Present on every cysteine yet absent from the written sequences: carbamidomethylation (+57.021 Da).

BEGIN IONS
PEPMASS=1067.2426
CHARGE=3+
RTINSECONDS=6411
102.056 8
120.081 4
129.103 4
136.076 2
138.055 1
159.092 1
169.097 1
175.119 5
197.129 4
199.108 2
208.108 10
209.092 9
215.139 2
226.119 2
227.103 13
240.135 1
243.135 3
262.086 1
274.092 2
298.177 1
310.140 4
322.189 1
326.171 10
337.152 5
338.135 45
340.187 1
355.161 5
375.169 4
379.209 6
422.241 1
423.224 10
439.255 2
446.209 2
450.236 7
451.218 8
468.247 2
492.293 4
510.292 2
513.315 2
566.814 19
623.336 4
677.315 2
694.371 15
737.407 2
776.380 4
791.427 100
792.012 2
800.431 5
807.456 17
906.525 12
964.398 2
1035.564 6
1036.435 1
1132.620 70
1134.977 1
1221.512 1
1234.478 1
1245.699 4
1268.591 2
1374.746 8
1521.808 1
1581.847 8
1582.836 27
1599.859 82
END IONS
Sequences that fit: {"(+42.01)-DSLRKGGPPPPNWRQPELPEVIAMLGFR": "90%"}
Mods: acetylation on the N-terminus
Monoisotopic mass: 3198.6761 Da
Precursor error: +9.3 ppm
Explained intensity: 78%
Observed mass: 3198.706 Da
Ions assigned: immonium E (102.056), immonium F (120.081), immonium W (159.092), y1 (175.119), internal PE-CO (199.108), internal PE-H2O (209.092), internal EL-CO (215.139), internal QP (226.119), internal PE (227.103), internal EL (243.135), y2 (322.189), internal PEV (326.171), internal QPE-H2O (337.152), internal PEL (340.187), internal QPE (355.161), y3 (379.209), internal LPEV (439.255), internal QPEL (468.247), y4 (492.293), internal PEVIA (510.292), y10^2 (566.814), y5 (623.336), y6 (694.371), y14-H2O^2 (791.427), y14^2 (800.431), y7 (807.456), y8 (906.525), y9 (1035.564), y10 (1132.620), y11 (1245.699), y12 (1374.746), y14-H2O (1581.847), b14-H2O (1582.836), y14 (1599.859)

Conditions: Species of origin: Homo sapiens. The sample: material: bladder tissue; method: LC-MS/MS, Q Exactive HF. The peptide ions were fragmented by HCD.